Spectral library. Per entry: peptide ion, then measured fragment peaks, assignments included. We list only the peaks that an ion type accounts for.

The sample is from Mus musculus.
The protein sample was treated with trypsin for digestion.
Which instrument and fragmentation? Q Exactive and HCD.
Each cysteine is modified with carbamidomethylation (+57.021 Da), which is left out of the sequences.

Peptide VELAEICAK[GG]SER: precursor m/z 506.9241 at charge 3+
133.0430, 148 imm. C(cam)
157.1334, 177 internal LA-CO
173.0919, 80 internal AE-CO
175.1187, 187 y1
185.1281, 381 internal LA
201.0868, 300 internal AE
201.1230, 999 a2
215.1386, 272 internal EL-CO
225.1228, 51 internal EL-H2O
229.1179, 768 b2
243.1327, 123 internal EL
274.1214, 47 internal IC
296.1600, 57 internal ELA-H2O
304.1612, 58 y2
314.1704, 447 internal ELA
342.2006, 64 b3
352.6867, 39 y5^2
391.1927, 360 y3
413.2423, 28 b4
423.6976, 34 y6-H2O^2
427.2565, 51 internal LAEI
432.7013, 197 y6^2
443.2102, 83 internal ELAE
489.2448, 169 y7^2
542.2811, 51 b5
544.7610, 105 y8-H2O^2
553.7611, 55 y8^2
589.2896, 94 y9^2
633.3314, 264 y4
645.8250, 83 y10^2
704.3676, 514 y5
847.3661, 35 y6-NH3
864.3975, 1000 y6
977.4821, 414 y7
1106.5223, 222 y8
1177.5601, 170 y9
Conf.: firm

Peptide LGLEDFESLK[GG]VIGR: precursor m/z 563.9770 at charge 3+
120.0806, 1000 imm. F
143.1176, 622 a2
158.0919, 55 y1-NH3
171.1122, 635 b2
173.1279, 99 internal SL-CO
175.1184, 378 y1
201.1227, 66 internal SL
232.1398, 929 y2
235.1076, 111 internal DF-CO
245.0757, 95 internal ED
263.1024, 106 internal DF
277.1178, 114 internal FE
300.1557, 108 internal GLE
343.7184, 231 y5^2
345.2239, 809 y3
358.1579, 84 internal LED
392.1448, 94 internal EDF
400.2615, 114 y6^2
415.1839, 96 internal GLED
443.2590, 59 internal SLK[GG]
444.2922, 993 y4
528.2648, 90 b5
686.4291, 926 y5
799.5116, 317 y6
886.5430, 810 y7
997.5843, 86 y8-H2O
1015.5834, 502 y8
1162.6477, 105 y9
1277.6779, 245 y10
Conf.: firm

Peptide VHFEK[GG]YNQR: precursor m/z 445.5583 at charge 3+
102.0552, 239 imm. E
110.0714, 618 imm. H
120.0808, 373 imm. F
136.0757, 690 imm. Y
175.1192, 367 y1
209.1404, 257 a2
237.1343, 959 b2
303.1772, 370 y2
384.2026, 198 b3
400.1946, 121 y3-NH3
417.2198, 1000 y3
513.2446, 163 b4
580.2828, 706 y4
618.2992, 120 y8^2
822.4180, 132 y5
Conf.: firm

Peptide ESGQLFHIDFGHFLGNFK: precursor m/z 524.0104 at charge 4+
145.0598, 93 internal SG
147.1121, 323 y1
186.0869, 626 internal GQ
189.0863, 89 a2
199.0707, 587 b2-H2O
223.1552, 245 internal HI-CO
251.1497, 194 internal HI
255.1085, 70 internal SGQ-H2O
273.1187, 554 internal SGQ
285.1327, 486 internal FH
294.1808, 241 y2
384.1493, 233 b4-H2O
398.2182, 247 internal LFH
431.7298, 396 y7^2
460.2419, 71 y8^2
465.2456, 520 y4
477.9085, 731 y12^3
513.2453, 89 internal FHID
526.9321, 246 y13^3
527.2643, 343 y13^3 13C
533.7788, 485 y9^2
564.6240, 195 y14^3
578.3265, 581 y5
591.2897, 374 y10^2
626.3224, 250 y16^3
647.8302, 474 y11^2
716.3609, 473 y12^2
725.3978, 1000 y6
789.8923, 290 y13^2
846.4412, 154 y14^2
1181.5596, 117 y10
1294.6436, 75 y11
Conf.: firm